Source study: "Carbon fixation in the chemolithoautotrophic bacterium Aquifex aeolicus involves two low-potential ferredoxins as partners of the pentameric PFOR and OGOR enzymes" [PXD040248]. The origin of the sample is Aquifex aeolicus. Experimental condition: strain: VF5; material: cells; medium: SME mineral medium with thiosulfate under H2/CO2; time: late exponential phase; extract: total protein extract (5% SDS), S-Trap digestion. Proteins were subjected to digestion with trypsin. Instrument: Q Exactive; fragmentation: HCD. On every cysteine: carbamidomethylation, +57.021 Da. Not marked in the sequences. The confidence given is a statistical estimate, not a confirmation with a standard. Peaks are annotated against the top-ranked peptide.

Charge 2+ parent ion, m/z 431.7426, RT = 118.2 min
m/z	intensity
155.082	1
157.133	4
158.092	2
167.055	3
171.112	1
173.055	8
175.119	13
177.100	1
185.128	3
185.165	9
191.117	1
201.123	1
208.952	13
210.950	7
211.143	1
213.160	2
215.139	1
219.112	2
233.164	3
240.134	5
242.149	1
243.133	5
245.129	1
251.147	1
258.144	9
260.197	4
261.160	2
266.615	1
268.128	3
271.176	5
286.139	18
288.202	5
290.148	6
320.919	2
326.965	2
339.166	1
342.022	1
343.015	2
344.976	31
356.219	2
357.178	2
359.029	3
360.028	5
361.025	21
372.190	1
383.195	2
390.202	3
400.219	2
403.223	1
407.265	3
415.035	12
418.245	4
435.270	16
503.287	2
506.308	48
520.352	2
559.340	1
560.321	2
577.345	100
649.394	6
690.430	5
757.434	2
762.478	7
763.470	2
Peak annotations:
mz,ion
175.12,y1 +R
288.20,y2 +L
435.27,y3 +F
506.31,y4 +A
577.35,y5 +A
690.43,y6 +L
173.06,b2 +DG
286.14,b3 +L
357.18,b4 +A
158.09,y1-NH3
271.18,y2-NH3
418.25,y3-NH3
560.32,y5-NH3
268.13,b3-H2O
339.17,b4-H2O
258.14,a3
157.13,internal LA-CO
171.11,internal GL
185.13,internal LA
191.12,internal AF-CO
219.11,internal AF
233.16,internal FL-CO
242.15,internal GLA
261.16,internal FL
290.15,internal AAF
Hits:
1) DGLAAFLR (99%)
Chemical formula: C39H63N11O11 | Calculated monoisotopic mass: 861.4709 Da | Bond coverage: 6 of 7 | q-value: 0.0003 | Protein: Uncharacterized protein (aq_199, O66578) | Location: 397-404 | Neutral mass: 861.471 Da | Peptide ends: one end was not made by the enzyme | Stretches of unproven order: D1-G2